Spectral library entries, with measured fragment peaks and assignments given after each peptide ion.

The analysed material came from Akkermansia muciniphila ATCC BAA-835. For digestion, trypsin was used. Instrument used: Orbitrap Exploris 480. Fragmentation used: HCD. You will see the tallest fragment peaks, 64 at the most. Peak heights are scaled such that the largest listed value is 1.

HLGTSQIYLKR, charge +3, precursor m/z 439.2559
#1 mz 101.071 intens 0.113 immonium Q
#2 mz 110.071 intens 0.355 immonium H
#3 mz 129.066 intens 0.032
#4 mz 129.102 intens 0.201
#5 mz 131.082 intens 0.029 int(GT-CO)
#6 mz 136.076 intens 0.268 immonium Y
#7 mz 138.066 intens 0.025
#8 mz 159.076 intens 0.030 int(GT)
#9 mz 175.119 intens 0.213 y1
#10 mz 178.134 intens 0.031
#11 mz 197.129 intens 0.027
#12 mz 198.087 intens 0.023 int(SQ-H2O)
#13 mz 201.124 intens 0.193
#14 mz 216.098 intens 0.042 int(SQ)
#15 mz 216.135 intens 0.048
#16 mz 223.155 intens 0.195 a2
#17 mz 229.119 intens 0.030
#18 mz 230.620 intens 0.031
#19 mz 249.161 intens 0.034
#20 mz 251.150 intens 0.251 b2
#21 mz 286.187 intens 0.050 y2-NH3
#22 mz 290.187 intens 0.144 y4^2
#23 mz 303.213 intens 0.134 y2
#24 mz 303.653 intens 0.048 b6-H2O^2
#25 mz 308.173 intens 0.023 b3
#26 mz 346.728 intens 0.032 y5^2
#27 mz 391.208 intens 0.091 b4-H2O
#28 mz 399.271 intens 0.032 y3-NH3
#29 mz 402.242 intens 0.065 y6-NH3^2
#30 mz 409.219 intens 0.097 b4
#31 mz 416.298 intens 0.402 y3
#32 mz 427.748 intens 0.032
#33 mz 433.581 intens 0.033 precursor-NH3^3
#34 mz 433.916 intens 0.048 precursor-NH3^3 M+1
#35 mz 454.272 intens 0.042 y7^2
#36 mz 460.229 intens 0.040
#37 mz 478.240 intens 0.149 b5-H2O
#38 mz 495.268 intens 0.084
#39 mz 496.251 intens 0.147 b5
#40 mz 504.794 intens 0.027 y8^2
#41 mz 513.278 intens 0.147
#42 mz 524.301 intens 0.030 y9-H2O^2
#43 mz 533.306 intens 0.091 y9^2
#44 mz 543.800 intens 0.038
#45 mz 562.334 intens 0.046 y4-NH3
#46 mz 579.361 intens 1.000 y4
#47 mz 580.839 intens 0.030 y10-H2O^2
#48 mz 581.358 intens 0.023
#49 mz 588.288 intens 0.023
#50 mz 589.350 intens 0.025
#51 mz 589.850 intens 0.042 y10^2
#52 mz 596.315 intens 0.028 a6
#53 mz 606.299 intens 0.154 b6-H2O
#54 mz 607.294 intens 0.059
#55 mz 624.310 intens 0.382 b6
#56 mz 692.448 intens 0.319 y5
#57 mz 702.432 intens 0.030
#58 mz 709.399 intens 0.043 a7
#59 mz 713.395 intens 0.196
#60 mz 720.371 intens 0.032 b7-NH3
#61 mz 737.394 intens 0.128 b7
#62 mz 803.472 intens 0.051 y6-NH3
#63 mz 820.510 intens 0.057 y6
#64 mz 907.533 intens 0.061 y7
Confidence in the match: high, 99%